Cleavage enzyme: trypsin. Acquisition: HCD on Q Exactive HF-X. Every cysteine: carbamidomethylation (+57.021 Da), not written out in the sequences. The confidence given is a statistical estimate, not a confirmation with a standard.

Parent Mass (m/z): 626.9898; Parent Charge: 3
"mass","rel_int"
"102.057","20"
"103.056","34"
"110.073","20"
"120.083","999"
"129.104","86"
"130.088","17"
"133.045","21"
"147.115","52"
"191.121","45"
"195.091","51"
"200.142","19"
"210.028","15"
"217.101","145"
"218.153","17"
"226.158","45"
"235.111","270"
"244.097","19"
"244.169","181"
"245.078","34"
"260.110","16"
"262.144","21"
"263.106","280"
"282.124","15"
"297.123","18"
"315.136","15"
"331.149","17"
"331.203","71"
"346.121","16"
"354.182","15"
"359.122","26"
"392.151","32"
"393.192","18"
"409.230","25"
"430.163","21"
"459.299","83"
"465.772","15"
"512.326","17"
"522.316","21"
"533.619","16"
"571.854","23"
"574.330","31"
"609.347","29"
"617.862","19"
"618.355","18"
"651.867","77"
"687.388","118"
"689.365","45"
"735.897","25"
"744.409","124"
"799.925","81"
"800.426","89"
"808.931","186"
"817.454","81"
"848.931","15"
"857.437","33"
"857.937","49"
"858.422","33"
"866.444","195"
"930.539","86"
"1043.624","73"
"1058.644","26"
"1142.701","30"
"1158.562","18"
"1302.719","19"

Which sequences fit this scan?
{"FDENACVIIKDDKSPK": "99%"}

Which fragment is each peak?
120.083	F immonium
263.106	b2
235.111	a2
866.444	y15^2
808.931	y14^2
244.169	y2
744.409	y13^2
687.388	y12^2
800.426	y7-NH3
930.539	y8
129.104	y1-H2O
459.299	y4
817.454	y7
799.925	y14-H2O^2
651.867	y11^2
1043.624	y9
331.203	y3
147.115	y1
857.937	y15-H2O^2 13C
226.158	y2-H2O
245.078	int(DE)
857.437	y15-H2O^2
392.151	b3
574.330	y5
1142.701	y10
409.230	y7^2
735.897	y13-NH3^2
571.854	y10^2
430.163	int(DENA)
133.045	C(cam) immonium
522.316	y9^2
102.057	E immonium
1302.719	y11
244.097	int(EN)
297.123	int(ENA-H2O)
331.149	int(ACV)
130.088	y1-NH3
346.121	int(NAC)
260.110	int(CV)
465.772	y8^2
315.136	int(ENA)

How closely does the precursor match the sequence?
The calculated m/z comes out at 626.9804, for an error of +15.0 ppm.